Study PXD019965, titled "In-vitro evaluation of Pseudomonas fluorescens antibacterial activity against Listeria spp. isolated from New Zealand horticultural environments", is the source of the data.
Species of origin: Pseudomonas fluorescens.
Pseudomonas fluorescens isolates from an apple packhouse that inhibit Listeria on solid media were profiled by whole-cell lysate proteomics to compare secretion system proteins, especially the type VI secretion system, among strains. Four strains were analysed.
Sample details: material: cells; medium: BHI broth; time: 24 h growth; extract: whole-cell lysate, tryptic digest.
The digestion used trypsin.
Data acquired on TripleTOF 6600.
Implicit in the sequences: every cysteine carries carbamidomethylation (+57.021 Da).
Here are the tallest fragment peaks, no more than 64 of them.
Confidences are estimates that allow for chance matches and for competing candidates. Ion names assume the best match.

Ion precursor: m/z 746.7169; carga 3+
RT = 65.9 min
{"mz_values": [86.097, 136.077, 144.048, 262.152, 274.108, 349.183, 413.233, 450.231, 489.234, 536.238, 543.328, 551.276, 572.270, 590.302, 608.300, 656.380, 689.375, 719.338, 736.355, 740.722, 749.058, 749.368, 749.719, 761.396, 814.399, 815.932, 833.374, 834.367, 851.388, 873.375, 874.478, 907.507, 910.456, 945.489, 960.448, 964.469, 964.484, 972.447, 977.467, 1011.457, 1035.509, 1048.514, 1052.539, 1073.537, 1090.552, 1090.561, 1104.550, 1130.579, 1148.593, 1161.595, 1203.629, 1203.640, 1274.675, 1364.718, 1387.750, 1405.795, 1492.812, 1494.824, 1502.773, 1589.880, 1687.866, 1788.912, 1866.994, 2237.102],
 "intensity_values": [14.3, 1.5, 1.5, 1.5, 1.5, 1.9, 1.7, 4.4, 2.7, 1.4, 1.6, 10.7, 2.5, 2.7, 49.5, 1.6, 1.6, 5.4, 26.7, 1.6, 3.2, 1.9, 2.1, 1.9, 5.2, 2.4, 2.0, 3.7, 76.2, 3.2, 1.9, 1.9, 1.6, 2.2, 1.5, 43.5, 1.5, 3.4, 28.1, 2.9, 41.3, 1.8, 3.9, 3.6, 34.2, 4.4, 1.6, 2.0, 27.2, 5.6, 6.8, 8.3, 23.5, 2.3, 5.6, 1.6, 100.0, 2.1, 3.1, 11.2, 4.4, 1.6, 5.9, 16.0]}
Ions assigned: 262.152 = y2; 349.183 = y3; 450.231 = y4; 551.276 = y5; 608.300 = y6; 736.355 = y7; 851.388 = y8; 964.469 = y9; 1035.509 = y10; 1148.593 = y11; 572.270 = b5; 814.399 = b7; 977.467 = b8; 489.234 = b8++; 1090.552 = b9; 1203.640 = b10; 1274.675 = b11; 1387.750 = b12; 1502.773 = b13; 815.932 = b14++; 1687.866 = b15; 1788.912 = b16; 945.489 = b17++; 719.338 = y7-NH3; 833.374 = y8-H2O; 834.367 = y8-NH3; 1130.579 = y11-H2O; 960.448 = b8-NH3; 1073.537 = b9-NH3; 740.722 = precursor-H2O+++; 86.097 = Imm-L/I; 136.077 = Imm-Y
Peptide matches:
  TDIQNKNYIIALDQGTTSSR (prob. 0.50)
  TDLQNKNYIIALDQGTTSSR (prob. 0.50)
Leucine and isoleucine cannot be told apart here.
Precursor neutral mass: 2237.129 Da